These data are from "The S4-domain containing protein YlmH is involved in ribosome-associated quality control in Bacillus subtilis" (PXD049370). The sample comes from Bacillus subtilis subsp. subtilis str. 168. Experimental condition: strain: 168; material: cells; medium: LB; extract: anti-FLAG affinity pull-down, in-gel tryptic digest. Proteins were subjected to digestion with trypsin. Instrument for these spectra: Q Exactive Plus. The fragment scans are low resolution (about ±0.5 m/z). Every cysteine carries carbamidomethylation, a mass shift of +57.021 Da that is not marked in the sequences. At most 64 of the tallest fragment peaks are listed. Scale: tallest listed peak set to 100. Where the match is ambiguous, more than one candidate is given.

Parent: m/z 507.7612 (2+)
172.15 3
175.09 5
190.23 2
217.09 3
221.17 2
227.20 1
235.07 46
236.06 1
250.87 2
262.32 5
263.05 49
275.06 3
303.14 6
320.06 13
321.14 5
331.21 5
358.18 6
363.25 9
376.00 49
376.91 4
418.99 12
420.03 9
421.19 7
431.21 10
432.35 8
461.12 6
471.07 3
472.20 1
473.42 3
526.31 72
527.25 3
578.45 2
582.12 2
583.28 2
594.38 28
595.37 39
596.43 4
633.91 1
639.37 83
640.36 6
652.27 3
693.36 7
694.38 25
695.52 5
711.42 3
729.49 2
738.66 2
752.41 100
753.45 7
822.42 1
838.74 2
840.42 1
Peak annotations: 363.25 (y_3 +TDK) | 526.31 (y_4 +Y) | 639.37 (y_5 +I) | 320.06 (y_5(2+)) | 752.41 (y_6 +L) | 263.05 (b_2 +DF) | 652.27 (b_5 +LIY) | 753.45 (b_6 +T) | 358.18 (b_3-H2O) | 235.07 (a_2) | 527.25 (y_4 iso1) | 640.36 (y_5 iso1)
Proposed sequence: DFLIYTDK [99%]
Modifications: none
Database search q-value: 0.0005
Source protein: Putative sensory transducer protein YvaQ (yvaQ, O32239)
Protein's organism: Bacillus subtilis
Order not shown by the fragments: D1-F2, D7-K8